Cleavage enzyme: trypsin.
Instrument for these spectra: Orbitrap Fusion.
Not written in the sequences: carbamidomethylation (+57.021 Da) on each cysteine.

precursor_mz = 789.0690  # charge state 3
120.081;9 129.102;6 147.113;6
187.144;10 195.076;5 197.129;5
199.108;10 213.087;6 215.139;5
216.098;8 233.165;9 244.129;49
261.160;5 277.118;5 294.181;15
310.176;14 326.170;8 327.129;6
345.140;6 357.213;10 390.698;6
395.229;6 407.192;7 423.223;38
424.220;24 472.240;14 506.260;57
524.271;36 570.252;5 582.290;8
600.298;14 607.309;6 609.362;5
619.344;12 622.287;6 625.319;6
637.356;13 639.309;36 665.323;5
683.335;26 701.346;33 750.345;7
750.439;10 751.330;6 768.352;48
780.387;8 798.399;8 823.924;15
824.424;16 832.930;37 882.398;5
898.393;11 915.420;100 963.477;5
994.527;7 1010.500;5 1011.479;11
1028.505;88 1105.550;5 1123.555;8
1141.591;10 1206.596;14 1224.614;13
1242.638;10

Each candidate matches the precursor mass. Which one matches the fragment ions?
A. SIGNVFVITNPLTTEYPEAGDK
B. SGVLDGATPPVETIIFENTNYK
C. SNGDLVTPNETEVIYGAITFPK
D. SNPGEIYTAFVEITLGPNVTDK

The answer is B. b and y ions matched to peaks: 2 for A, 19 for B, 2 for C and 1 for D.

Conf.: very high
Fragment matches: 120.081 is imm(F), 129.102 is y1-H2O, 147.113 is y1, 187.144 is internal-TI-CO, 197.129 is internal-PV, 199.108 is internal-TP, 215.139 is internal-TI, 216.098 is internal-NT, 233.165 is internal-IF-CO, 244.129 is b3, 261.160 is internal-IF, 277.118 is internal-FE, 294.181 is internal-PPV, 310.176 is y2, 326.170 is internal-PVE, 327.129 is internal-ENT-H2O, 345.140 is internal-ENT, 357.213 is b4, 395.229 is internal-TPPV, 407.192 is y3-NH3, 423.223 is internal-PPVE, 424.220 is y3, 472.240 is b5, 524.271 is internal-PPVET, 582.290 is b7-H2O, 600.298 is b7, 622.287 is y5-NH3, 637.356 is internal-PPVETI, 639.309 is y5, 683.335 is b8-H2O, 701.346 is b8, 750.345 is y6-H2O, 751.330 is y6-NH3, 768.352 is y6, 780.387 is b9-H2O, 798.399 is b9, 823.924 is y14-H2O 2+, 824.424 is y14-NH3 2+, 832.930 is y14 2+, 898.393 is y7-NH3, 915.420 is y7, 994.527 is b11, 1010.500 is y8-H2O, 1011.479 is y8-NH3, 1028.505 is y8, 1105.550 is b12-H2O, 1123.555 is b12, 1141.591 is y9, 1206.596 is b13-H2O, 1224.614 is b13, 1242.638 is y10